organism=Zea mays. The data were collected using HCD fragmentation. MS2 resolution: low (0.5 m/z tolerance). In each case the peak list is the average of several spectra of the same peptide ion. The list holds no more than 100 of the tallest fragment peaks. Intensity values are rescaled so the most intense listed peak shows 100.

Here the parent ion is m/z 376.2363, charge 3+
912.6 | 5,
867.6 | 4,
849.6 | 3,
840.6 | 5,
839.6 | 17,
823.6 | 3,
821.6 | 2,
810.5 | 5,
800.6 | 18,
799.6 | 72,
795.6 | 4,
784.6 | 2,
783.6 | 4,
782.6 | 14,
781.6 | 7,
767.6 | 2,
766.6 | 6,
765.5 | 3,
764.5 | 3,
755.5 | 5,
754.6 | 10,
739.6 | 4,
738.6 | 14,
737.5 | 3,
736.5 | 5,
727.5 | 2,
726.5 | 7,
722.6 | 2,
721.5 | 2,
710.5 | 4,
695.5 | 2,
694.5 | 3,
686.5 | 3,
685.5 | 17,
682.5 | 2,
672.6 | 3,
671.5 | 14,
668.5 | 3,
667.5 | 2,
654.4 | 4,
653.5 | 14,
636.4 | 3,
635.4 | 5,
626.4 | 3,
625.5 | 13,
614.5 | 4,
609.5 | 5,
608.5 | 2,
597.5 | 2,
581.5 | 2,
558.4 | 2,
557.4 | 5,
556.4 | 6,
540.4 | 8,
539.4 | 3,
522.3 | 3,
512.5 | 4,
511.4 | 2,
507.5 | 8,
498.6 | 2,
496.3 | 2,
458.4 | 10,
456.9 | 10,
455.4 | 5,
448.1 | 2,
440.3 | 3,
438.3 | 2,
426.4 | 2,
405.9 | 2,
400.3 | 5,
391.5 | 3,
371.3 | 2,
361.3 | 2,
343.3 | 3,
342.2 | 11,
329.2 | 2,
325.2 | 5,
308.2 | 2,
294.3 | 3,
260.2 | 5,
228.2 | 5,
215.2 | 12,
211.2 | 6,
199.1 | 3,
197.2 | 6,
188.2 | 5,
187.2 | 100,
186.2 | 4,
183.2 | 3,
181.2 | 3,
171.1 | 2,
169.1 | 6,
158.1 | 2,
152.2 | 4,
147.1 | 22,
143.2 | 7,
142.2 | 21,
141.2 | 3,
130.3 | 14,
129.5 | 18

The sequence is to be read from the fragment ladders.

The precursor ion (m/z 376.2363, charge 3+) has a neutral mass of 1125.687 Da.

y ladder, read from the C-terminal end, beginning with water plus a proton (19.018):
y1 147.1: +128.1 = K/Q
y2 260.2: +113.1 = L/I
y4 458.4: +198.2 = a mass that would fit P + T, or V + V
y5 614.5: +156.1 = R
y6 685.5: +71.0 = A
y7 799.6: +114.1 = N
y8 912.6: +113.0 = L/I
Delta (MH+ - last y): 214.1 = a mass that would fit D + V, or L/I + T

The b series goes from the N-terminus, and its starting value is a proton (1.007):
b2 215.2: +214.2 = a mass that would fit D + V, or L/I + T
b? 766.6: +551.4 = residues left unassigned
b? 867.6: +101.0 = T
Whole peptide (MH+, less water) minus the last b ion: 241.1 = a mass that would fit K/Q + L/I

The complement of y 458.4 lies 97.3 from b 766.6: P

That gives <gap 214.2>LNARPTL(K/Q); these steps do not settle the rest. L stands for leucine or isoleucine, which have the same mass.

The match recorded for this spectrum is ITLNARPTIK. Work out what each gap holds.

IT weighs 214.132, for the gap of 214.2.
Whole peptide: calculated 1125.687 Da, measured 1125.687.

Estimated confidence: very high, 99%
Assigned peaks:
147.1 → y1
187.2 → a2
197.2 → b2-H2O
215.2 → b2
260.2 → y2
400.3 → y7++
440.3 → y4-H2O
456.9 → y8++
458.4 → y4
507.5 → y9++
614.5 → y5
685.5 → y6
686.5 → y6 iso1
766.6 → b7
767.6 → b7 iso1
799.6 → y7
800.6 → y7 iso1
867.6 → b8
912.6 → y8